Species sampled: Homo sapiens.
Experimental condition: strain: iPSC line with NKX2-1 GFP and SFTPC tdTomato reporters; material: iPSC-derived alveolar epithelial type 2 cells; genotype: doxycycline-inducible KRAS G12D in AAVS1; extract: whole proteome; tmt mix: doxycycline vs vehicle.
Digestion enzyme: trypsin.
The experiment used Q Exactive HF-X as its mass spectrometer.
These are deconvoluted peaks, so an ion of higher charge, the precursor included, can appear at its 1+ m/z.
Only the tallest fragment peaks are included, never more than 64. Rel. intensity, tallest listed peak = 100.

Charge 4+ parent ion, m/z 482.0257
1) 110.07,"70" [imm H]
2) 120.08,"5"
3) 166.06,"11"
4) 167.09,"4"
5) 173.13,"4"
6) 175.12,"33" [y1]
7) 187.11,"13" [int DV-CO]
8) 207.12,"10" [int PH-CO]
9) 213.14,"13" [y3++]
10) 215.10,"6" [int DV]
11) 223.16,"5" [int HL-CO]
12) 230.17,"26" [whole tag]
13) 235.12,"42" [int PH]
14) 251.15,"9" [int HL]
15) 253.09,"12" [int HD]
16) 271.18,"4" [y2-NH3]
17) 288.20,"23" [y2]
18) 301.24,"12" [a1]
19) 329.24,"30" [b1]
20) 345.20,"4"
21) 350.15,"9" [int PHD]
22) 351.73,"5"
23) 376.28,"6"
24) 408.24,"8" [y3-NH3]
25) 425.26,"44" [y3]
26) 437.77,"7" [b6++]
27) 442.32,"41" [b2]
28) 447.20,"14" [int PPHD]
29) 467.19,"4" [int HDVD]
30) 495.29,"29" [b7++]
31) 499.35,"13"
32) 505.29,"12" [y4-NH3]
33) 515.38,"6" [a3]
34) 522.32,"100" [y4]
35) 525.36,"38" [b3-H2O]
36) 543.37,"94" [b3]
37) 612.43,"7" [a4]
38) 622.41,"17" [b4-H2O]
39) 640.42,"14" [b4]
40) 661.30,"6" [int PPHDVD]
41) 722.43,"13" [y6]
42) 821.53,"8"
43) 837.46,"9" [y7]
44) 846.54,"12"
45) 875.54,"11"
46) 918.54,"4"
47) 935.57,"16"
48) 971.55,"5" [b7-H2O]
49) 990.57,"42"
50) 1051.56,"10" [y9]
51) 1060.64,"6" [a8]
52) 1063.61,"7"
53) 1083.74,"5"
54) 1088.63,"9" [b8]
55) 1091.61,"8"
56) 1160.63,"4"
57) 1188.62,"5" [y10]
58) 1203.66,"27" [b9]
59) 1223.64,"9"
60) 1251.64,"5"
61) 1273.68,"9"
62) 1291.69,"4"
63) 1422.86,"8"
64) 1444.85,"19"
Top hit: [TMT6plex]-VLTPPHDVDSLPHLR, probability 99%
Modified residues: a TMT 6/10/11-plex tag on the N-terminus; Formula: C84[13C]4H142N23[15N]O24; Explained intensity: 79%; Bond coverage: 13 of 14; Species: Homo sapiens; Residues whose order the peaks leave open: S10-L11